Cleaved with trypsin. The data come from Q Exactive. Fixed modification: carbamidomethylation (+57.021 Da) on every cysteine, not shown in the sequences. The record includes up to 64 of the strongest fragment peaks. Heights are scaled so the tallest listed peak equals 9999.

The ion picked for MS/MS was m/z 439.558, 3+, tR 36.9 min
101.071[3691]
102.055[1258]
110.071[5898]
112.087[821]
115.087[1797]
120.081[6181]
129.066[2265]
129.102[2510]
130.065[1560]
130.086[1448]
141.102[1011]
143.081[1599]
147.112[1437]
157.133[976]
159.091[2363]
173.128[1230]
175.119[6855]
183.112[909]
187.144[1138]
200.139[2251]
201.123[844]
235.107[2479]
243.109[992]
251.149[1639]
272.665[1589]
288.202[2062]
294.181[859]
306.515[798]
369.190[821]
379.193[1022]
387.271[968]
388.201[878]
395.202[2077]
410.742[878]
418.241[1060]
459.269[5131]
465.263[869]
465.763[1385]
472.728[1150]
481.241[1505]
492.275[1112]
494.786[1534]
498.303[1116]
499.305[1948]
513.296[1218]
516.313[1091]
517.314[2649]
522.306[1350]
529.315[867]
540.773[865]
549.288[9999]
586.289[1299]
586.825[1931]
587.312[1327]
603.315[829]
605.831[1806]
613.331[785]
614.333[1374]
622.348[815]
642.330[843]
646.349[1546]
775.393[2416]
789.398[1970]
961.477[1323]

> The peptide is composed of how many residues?
It contains 11 residues.

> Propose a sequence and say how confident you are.
GANLWEEVKDR, probability 99%

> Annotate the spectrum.
mz,ion
175.119,y1
418.241,y3
517.314,y4
646.349,y5
775.393,y6
388.201,y6^2
961.477,y7
481.241,y7^2
129.066,b2
243.109,b3
379.193,y6-18^2
472.728,y7-17^2
586.289,y9-17^2
101.071,a2
102.055,imm(E)
112.087,imm(R-17)
159.091,imm(W)

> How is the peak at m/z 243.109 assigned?
m/z 243.109 is b3: the first 3 residues (GAN), charge 1+.

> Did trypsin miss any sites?
1 found, after K9.